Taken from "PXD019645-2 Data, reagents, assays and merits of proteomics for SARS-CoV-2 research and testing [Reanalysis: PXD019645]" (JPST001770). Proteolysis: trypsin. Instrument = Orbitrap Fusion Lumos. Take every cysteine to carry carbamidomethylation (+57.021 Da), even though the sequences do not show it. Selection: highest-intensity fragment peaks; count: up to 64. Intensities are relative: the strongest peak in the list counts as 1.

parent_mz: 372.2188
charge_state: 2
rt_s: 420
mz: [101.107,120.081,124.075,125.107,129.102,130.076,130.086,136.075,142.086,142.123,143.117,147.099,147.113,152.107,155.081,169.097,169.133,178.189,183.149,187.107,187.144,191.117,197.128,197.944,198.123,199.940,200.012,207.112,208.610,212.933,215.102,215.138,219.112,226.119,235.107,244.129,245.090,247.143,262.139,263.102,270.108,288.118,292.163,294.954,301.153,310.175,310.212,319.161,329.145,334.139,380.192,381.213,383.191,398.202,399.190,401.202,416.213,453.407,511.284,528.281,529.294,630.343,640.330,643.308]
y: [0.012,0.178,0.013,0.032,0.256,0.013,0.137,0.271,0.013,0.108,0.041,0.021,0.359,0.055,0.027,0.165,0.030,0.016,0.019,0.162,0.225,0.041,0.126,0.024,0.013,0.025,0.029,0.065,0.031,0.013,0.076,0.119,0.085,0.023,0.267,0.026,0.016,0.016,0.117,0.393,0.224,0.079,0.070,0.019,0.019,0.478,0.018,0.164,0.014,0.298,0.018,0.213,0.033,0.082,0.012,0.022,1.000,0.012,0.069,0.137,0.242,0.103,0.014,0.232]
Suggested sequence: LTLPGDK, 0.99
Chemical formula: C33H58N8O11
Calculated mass: 742.4225 Da
Share of listed intensity explained: 47%
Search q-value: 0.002
Order not fixed by the main ion series: none
Labelled peaks:
m/z 101.11: imm K
m/z 129.10: y(1)-H2O
m/z 130.09: y(1)-NH3
m/z 147.11: y(1)
m/z 187.14: a(2)
m/z 197.13: b(2)-H2O
m/z 208.61: y(4)++
m/z 215.14: b(2)
m/z 244.13: y(2)-H2O
m/z 262.14: y(2)
m/z 270.11: int PGD
m/z 301.15: y(3)-H2O
m/z 310.21: b(3)-H2O
m/z 319.16: y(3)
m/z 383.19: int LPGD
m/z 398.20: y(4)-H2O
m/z 399.19: y(4)-NH3
m/z 416.21: y(4)
m/z 511.28: y(5)-H2O
m/z 529.29: y(5)
m/z 630.34: y(6)